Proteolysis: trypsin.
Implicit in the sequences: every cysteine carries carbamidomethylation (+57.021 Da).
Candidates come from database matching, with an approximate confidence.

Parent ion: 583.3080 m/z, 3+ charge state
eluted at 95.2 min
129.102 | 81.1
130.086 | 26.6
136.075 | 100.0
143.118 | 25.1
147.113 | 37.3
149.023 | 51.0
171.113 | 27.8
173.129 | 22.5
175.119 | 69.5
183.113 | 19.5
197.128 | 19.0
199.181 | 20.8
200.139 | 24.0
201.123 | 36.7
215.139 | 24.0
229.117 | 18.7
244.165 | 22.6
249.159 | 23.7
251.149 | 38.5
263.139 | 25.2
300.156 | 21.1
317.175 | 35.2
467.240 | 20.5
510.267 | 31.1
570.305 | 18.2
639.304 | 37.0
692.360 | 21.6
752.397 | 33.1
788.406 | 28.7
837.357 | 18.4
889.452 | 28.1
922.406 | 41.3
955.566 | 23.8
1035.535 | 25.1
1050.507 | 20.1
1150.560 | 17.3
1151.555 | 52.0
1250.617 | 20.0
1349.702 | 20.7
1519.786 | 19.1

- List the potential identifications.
  - VAEVVVTKDDCLLMR (very high)

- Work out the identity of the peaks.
  y1 +R	175.119
y5	692.360
y7 +DD	922.406
y8 +K	1050.507
y9 +T	1151.555
y10 +V	1250.617
y11 +V	1349.702
b2 +VA	171.113
b3 +E	300.156
a2	143.118

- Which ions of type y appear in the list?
  y1, y5, y7, y8, y9, y10 and y11.

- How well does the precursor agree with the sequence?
  Against the calculated m/z of 583.3076, the error is +0.8 ppm.